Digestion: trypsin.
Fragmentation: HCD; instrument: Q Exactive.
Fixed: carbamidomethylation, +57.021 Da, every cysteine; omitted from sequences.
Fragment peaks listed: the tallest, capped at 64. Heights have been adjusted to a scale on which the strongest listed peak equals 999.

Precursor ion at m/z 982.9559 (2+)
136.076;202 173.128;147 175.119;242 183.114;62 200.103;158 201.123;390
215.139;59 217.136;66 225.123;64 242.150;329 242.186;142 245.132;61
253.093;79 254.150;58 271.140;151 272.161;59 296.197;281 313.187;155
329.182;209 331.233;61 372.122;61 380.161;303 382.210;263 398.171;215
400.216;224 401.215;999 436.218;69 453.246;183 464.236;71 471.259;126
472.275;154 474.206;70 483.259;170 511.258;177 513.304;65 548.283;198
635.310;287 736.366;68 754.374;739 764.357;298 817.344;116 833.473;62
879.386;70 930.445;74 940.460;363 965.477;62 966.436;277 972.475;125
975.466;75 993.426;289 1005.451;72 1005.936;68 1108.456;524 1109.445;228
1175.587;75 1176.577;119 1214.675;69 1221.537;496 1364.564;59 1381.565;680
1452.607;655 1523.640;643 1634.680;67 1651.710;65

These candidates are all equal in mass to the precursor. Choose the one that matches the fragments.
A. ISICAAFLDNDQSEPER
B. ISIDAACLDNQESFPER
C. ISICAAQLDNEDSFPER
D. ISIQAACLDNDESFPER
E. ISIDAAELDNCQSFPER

Best fit: D

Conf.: 0.99
Ions assigned: 175.119 = y1, 401.215 = y3, 548.283 = y4, 635.310 = y5, 764.357 = y6, 879.386 = y7, 993.426 = y8, 1108.456 = y9, 1221.537 = y10, 1381.565 = y11, 1452.607 = y12, 1523.640 = y13, 1651.710 = y14, 201.123 = b2, 513.304 = b5, 972.475 = b9, 1634.680 = y14-17, 817.344 = y14-18^2, 183.114 = b2-18, 296.197 = b3-18, 173.128 = a2, 200.103 = internal QA, 242.150 = internal IQ, 271.140 = internal QAA, 313.187 = internal IQA, 329.182 = internal SIQ, 400.216 = internal SIQA